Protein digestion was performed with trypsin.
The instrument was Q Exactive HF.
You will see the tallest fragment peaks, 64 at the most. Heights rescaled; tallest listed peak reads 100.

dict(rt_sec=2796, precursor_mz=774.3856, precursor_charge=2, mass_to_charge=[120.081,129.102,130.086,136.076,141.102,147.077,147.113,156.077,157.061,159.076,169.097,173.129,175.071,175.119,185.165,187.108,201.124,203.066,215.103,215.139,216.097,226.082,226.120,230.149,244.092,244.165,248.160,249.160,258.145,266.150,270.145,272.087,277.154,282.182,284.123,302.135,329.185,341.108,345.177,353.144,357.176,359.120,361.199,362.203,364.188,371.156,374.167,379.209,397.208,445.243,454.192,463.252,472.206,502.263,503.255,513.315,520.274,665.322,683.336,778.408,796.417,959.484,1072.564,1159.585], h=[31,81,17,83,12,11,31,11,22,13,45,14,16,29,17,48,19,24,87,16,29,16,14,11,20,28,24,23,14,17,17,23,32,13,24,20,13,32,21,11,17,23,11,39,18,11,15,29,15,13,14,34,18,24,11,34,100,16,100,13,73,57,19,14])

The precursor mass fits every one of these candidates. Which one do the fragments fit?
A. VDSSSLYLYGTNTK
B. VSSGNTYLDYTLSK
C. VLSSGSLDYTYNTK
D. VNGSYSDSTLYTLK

Candidate A. Matching b and y ions: 11 for A, 2 for B, 3 for C and 1 for D.

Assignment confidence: secure, 99%
Assigned peaks: y5 at 520.274; y6 at 683.336; b2 at 215.103; Y immonium at 136.076; y1-18 at 129.102; y7 at 796.417; y8 at 959.484; a2 at 187.108; y3 at 362.203; y4 at 463.252; int LY at 277.154; y1 at 147.113; int TN at 216.097; y2 at 248.160; y5-18 at 502.263; int DS at 203.066; b3-18 at 284.123; int LY-28 at 249.160; int SS-18 at 157.061; y3-17 at 345.177; b3 at 302.135; y9 at 1072.564; int SL at 201.124; int SLY at 364.188; y1-17 at 130.086; int SS at 175.071; y6-18 at 665.322; int GTNT at 374.167; int SL-28 at 173.129; int GT at 159.076; y7-18 at 778.408; y4-18 at 445.243; y2-18 at 230.149; int SS-28 at 147.077; b4-18 at 371.156